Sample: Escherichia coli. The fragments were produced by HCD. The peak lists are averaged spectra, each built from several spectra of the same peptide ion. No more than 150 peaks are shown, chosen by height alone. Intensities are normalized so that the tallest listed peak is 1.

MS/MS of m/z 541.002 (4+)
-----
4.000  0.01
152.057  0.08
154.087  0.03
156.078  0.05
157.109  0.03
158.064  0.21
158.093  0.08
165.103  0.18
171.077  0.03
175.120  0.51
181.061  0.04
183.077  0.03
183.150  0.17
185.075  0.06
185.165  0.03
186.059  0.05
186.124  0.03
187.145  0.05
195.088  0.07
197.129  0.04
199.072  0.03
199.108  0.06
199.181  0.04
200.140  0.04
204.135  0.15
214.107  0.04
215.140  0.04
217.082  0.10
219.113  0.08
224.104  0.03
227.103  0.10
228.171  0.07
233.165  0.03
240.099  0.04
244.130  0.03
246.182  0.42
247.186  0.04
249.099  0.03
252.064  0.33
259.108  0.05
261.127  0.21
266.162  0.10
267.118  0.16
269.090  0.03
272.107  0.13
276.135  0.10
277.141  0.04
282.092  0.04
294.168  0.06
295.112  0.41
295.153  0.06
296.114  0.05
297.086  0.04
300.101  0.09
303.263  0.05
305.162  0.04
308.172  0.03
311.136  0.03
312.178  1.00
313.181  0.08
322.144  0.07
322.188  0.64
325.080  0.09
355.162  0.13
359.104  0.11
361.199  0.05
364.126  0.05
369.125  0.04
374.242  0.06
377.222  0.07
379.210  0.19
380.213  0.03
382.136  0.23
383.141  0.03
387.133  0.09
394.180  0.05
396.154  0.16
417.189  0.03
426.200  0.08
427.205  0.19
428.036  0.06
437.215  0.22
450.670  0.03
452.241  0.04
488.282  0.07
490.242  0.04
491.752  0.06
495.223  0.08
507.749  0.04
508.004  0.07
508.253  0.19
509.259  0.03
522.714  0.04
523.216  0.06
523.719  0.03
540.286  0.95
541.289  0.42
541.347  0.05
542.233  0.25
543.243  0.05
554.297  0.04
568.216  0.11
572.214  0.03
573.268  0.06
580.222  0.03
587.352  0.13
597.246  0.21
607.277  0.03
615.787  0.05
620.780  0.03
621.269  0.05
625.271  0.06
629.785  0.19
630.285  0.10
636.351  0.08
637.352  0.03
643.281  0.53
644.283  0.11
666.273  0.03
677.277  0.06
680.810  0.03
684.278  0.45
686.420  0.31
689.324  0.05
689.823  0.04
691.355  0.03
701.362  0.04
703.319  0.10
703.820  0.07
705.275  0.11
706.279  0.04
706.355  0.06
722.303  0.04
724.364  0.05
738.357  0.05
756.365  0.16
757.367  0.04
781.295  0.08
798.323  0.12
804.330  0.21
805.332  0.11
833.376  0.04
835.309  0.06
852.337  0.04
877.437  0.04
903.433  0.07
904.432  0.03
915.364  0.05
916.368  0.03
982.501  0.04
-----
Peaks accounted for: y1+ +R at 175.120, y2+ +H at 312.178, y3+ +D at 427.205, y3++ at 214.107, y5+ +TD at 643.281, y5++ at 322.144, y6+ +L at 756.365, y7+ +F at 903.433, b3+ +DEH at 382.136, b4+ +W at 568.216, b5+ +H at 705.275, b6+ +K at 833.376, b6++ at 417.189, b10++ at 629.785, b11++ +F at 703.319, y1-H2O+ at 157.109, y1-NH3+ at 158.093, y2-H2O+ at 294.168, y2-NH3+ at 295.153, y5-H2O+ at 625.271, y6-H2O+ at 738.357, b3-H2O+ at 364.126, b10-H2O++ at 620.780, b10-NH3++ at 621.269, a2+ at 217.082, a5+ at 677.277, int PEQ at 355.162, int PEQA at 426.200, int WHK at 452.241, int PEQAF at 573.268, y2+ iso1 at 313.181, b3+ iso1 at 383.141, b10++ iso1 at 630.285, y5+ iso1 at 644.283, b11++ iso1 at 703.820, b5+ iso1 at 706.279, y6+ iso1 at 757.367, y7+ iso1 at 904.432
Candidates: {"DEHWHKPEQAFLTDDHR": "confident"}
Molecular formula: C95H133N29O30; Bond coverage: 10 of 16; Protein: Molybdenum cofactor insertion chaperone PaoD (paoD, P77183); Order taken from the database: D1-H3, P7-A10, T13-D14